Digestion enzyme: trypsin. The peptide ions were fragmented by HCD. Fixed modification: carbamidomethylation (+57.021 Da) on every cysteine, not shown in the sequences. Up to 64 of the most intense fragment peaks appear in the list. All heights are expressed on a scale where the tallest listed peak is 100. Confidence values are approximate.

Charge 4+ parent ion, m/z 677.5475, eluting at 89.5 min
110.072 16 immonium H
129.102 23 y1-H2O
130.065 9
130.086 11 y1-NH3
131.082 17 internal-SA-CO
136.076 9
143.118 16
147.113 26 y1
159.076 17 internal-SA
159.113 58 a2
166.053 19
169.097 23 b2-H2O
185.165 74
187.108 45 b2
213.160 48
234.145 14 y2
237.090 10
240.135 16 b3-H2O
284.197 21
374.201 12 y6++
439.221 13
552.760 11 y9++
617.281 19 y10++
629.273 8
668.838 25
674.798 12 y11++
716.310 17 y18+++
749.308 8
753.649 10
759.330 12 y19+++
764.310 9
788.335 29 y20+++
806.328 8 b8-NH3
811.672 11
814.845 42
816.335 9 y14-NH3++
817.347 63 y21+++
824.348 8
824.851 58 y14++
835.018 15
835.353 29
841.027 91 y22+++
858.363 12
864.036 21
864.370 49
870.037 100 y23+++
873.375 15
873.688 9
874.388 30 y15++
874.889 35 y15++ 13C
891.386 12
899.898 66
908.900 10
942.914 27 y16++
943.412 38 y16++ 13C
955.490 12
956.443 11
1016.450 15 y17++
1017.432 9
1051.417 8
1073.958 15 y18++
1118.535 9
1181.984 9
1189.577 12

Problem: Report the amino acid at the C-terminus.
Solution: The residue is lysine (K).

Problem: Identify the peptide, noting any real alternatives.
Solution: VSASSEN[Deamidated]FHVGENDENQDRGNWSK (prob. 98%)

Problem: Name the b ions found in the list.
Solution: b2.